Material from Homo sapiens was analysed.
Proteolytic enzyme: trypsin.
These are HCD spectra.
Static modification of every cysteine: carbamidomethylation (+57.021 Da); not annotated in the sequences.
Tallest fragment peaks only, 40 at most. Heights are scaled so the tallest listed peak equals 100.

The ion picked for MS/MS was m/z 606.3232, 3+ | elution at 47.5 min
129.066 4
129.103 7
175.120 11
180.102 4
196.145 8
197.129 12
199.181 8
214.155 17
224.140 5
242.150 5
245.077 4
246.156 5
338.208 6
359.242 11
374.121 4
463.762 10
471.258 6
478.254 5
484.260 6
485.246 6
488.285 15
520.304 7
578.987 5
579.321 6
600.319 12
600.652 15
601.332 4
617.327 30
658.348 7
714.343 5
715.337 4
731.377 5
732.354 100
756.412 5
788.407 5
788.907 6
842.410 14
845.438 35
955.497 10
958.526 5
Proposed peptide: QILM[Oxidation]KDNLIDEELAR, 0.99
Matched intensity: 80%
Cleavages seen: 10 of 14
From protein: Cyclic nucleotide-gated channel alpha-3 (CNGA3, Q16281)
Taxon: Homo sapiens
Neutral mass: 1815.948 Da
Stretches of unproven order: Q1-I2, L3-M4, K5-N7
Assignments: 175.120 y1, 214.155 a2, 224.140 b2-H2O, 242.150 b2, 245.077 int(DE), 246.156 y2, 338.208 b3-NH3, 359.242 y3, 374.121 int(DEE), 471.258 y4-NH3, 478.254 b8-NH3++, 484.260 b4-H2O, 485.246 b4-NH3, 488.285 y4, 600.319 precursor-H2O+++, 600.652 precursor-NH3+++, 617.327 y5, 658.348 y11++, 714.343 y6-H2O, 732.354 y6, 756.412 y13-CH4SO++, 788.407 y13++, 788.907 y13++ 13C, 842.410 b7-NH3, 845.438 y7, 955.497 b8-NH3, 958.526 y8